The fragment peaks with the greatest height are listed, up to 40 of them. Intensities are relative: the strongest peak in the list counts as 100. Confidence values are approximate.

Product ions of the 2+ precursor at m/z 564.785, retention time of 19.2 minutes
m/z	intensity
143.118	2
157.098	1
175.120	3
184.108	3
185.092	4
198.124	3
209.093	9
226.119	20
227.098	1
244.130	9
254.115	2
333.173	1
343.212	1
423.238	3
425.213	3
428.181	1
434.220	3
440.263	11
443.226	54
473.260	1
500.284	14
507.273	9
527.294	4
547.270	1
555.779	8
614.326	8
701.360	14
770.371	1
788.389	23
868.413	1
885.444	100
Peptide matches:
- DKPSSSSPPAR 0.99
Monoisotopic mass: 1127.5571 Da
Cleavages seen: 9 of 10
Organism: Arabidopsis thaliana
Observed mass: 1127.555 Da
Residues the ladder does not order: P9-A10
What each peak is:
175.120 → y1
343.212 → y3
440.263 → y4
527.294 → y5
614.326 → y6
701.360 → y7
788.389 → y8
885.444 → y9
443.226 → y9^2+
507.273 → y10^2+
244.130 → b2
423.238 → y4-NH3
868.413 → y9-NH3
434.220 → y9-H2O^2+
226.119 → b2-H2O
555.779 → prec-H2O^2+
157.098 → internal PS-CO
185.092 → internal PS

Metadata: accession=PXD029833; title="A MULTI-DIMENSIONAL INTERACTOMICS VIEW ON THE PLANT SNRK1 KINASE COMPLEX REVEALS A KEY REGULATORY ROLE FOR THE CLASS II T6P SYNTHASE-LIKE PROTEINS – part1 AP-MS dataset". The origin of the sample is Arabidopsis thaliana. The digest was prepared with trypsin.